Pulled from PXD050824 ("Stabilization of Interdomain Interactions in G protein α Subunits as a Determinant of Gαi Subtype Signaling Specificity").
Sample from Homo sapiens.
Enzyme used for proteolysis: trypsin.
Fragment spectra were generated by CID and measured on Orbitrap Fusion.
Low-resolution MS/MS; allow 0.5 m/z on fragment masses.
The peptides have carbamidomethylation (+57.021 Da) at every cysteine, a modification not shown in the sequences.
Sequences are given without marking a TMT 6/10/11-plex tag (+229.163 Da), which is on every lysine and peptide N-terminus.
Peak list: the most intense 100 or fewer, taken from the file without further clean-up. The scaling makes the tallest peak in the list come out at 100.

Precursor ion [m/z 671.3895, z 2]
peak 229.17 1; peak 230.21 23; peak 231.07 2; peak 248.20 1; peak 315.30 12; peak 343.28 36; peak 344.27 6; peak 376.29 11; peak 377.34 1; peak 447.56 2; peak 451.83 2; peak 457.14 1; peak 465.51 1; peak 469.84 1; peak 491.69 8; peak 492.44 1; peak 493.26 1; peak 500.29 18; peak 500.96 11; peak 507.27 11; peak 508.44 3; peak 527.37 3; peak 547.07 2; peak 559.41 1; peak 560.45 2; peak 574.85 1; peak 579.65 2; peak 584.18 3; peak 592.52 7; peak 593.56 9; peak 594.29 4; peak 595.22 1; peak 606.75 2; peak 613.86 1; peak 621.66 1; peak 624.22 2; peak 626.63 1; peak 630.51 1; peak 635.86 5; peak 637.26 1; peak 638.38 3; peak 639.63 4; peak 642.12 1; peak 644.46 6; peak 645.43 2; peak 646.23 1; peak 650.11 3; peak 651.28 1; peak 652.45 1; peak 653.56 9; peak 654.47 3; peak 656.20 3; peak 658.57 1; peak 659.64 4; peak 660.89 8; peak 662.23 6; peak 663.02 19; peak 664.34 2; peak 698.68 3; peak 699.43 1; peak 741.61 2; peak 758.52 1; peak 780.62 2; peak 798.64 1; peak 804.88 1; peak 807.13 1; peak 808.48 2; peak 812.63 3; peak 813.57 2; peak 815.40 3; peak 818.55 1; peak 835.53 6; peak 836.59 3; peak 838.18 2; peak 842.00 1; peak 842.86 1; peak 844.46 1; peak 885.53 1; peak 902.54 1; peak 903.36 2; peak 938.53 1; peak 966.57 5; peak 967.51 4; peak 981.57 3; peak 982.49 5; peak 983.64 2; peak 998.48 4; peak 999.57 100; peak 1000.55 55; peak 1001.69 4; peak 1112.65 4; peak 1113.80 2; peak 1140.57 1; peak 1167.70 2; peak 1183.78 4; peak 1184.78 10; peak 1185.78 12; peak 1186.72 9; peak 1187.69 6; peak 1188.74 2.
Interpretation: LPSGNHMK 0.99
Calculated mass: 1340.7640 Da; Precursor error: +0.3 ppm; Protein match: Cell surface glycoprotein MUC18 (MCAM, P43121); Location: 229-236; Organism: Homo sapiens; Residues the ladder does not order: P2-S3, G4-N5
Interpreted peaks: [(999.57, "y(7)"), (1000.55, "y(7) iso1"), (343.28, "b(1)"), (500.29, "y(7)^2"), (315.30, "a(1)"), (507.27, "y(2)"), (376.29, "y(1)"), (835.53, "b(6)"), (644.46, "y(3)"), (982.49, "y(7)-NH3"), (966.57, "b(7)"), (815.40, "y(5)"), (981.57, "y(7)-H2O"), (836.59, "b(6) iso1"), (508.44, "y(2) iso1"), (527.37, "b(3)"), (983.64, "y(7)-NH3 iso1"), (645.43, "y(3) iso1"), (377.34, "y(1) iso1")]